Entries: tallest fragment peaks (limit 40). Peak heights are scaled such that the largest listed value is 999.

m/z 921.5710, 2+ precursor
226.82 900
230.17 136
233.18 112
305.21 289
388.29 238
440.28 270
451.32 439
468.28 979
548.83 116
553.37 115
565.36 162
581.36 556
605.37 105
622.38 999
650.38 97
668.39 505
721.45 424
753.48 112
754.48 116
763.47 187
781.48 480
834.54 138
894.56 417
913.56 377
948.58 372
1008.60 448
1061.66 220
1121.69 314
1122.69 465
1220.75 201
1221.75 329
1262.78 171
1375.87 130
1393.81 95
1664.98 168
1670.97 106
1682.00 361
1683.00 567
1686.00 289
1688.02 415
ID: [+304.2071]-YISILNLVGNK[+304.2071]
Confidence in the match: firm, 99%
PTMs: a TMTpro tag on the N-terminus and a TMTpro tag on K11
Precursor mass error: +0.2 ppm
Share of listed intensity explained: 60%
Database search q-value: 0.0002
Source protein: Cyclic nucleotide-binding domain-containing protein (Bd2098, Q6MLB6)
Stretches of unproven order: none
Labelled peaks: 622.38: y3; 468.28: b1; 581.36: b2; 668.39: b3; 781.48: b4; 1008.60: b6; 451.32: y1; 721.45: y4; 894.56: b5; 948.58: y6; 1121.69: b7; 305.21: cleaved tag; 440.28: a1; 1061.66: y7; 1220.75: b8; 763.47: b4-H2O; 565.36: y2; 834.54: y5; 553.37: a2; 753.48: a4; 650.38: b3-H2O

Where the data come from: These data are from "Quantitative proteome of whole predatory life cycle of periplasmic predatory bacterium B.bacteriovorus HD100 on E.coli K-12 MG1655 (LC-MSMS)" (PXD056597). The sample comes from Bdellovibrio bacteriovorus HD100. Conditions of this sample: strain: HD100 and K-12 MG1655; material: cell pellet; genotype: wild type; medium: Ca/HEPES buffer. Peptides were produced with trypsin as the protease. Acquired on Orbitrap Fusion Lumos.